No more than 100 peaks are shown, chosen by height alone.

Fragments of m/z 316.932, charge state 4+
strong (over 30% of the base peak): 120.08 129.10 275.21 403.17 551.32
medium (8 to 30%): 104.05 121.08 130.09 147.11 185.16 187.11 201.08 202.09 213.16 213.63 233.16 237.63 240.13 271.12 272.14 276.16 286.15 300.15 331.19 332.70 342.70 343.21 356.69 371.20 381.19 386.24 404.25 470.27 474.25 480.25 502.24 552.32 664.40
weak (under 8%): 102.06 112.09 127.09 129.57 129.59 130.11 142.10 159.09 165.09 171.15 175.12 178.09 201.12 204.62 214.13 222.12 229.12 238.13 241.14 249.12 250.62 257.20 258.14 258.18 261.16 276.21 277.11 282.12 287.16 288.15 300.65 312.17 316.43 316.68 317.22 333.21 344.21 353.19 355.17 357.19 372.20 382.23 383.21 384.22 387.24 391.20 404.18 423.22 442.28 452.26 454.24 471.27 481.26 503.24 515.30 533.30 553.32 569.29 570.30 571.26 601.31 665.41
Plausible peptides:
1. MRDVVLFEKK (confident, 99%)
Modifications: none; Molecular formula: C57H97N15O15S; Share of listed intensity explained: 69%; Protein's organism: Homo sapiens; Order taken from the database: M1-R2
Fragment assignments:
147.11  y1 +K
275.21  y2 +K
404.25  y3 +E
551.32  y4 +F
276.16  y4^2
664.40  y5 +L
332.70  y5^2
382.23  y6^2 +V
288.15  b2 +MR
403.17  b3 +D
202.09  b3^2
502.24  b4 +V
601.31  b5 +V
129.10  y1-18
130.09  y1-17
257.20  y2-18
258.18  y2-17
129.59  y2-17^2
386.24  y3-18
533.30  y4-18
271.12  b2-17
474.25  a4
185.16  internal-VL-28
213.16  internal-VL
233.16  internal-LF-28
240.13  internal-EK-18
258.14  internal-EK
261.16  internal-LF
272.14  internal-RD
371.20  internal-RDV
470.27  internal-RDVV
102.06  imm. E
104.05  imm. M
112.09  imm. R-17
120.08  imm. F
121.08  imm. F M+1
241.14  internal-EK-18 M+1
276.21  y2 M+1
333.21  y5^2 M+1
372.20  internal-RDV M+1
387.24  y3-18 M+1
404.18  b3 M+1
471.27  internal-RDVV M+1
552.32  y4 M+1
665.41  y5 M+1

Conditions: The biological source of the sample is Homo sapiens. Recorded for this sample: material: ejaculated spermatozoa. Proteolysis: trypsin. Fragmentation used: HCD.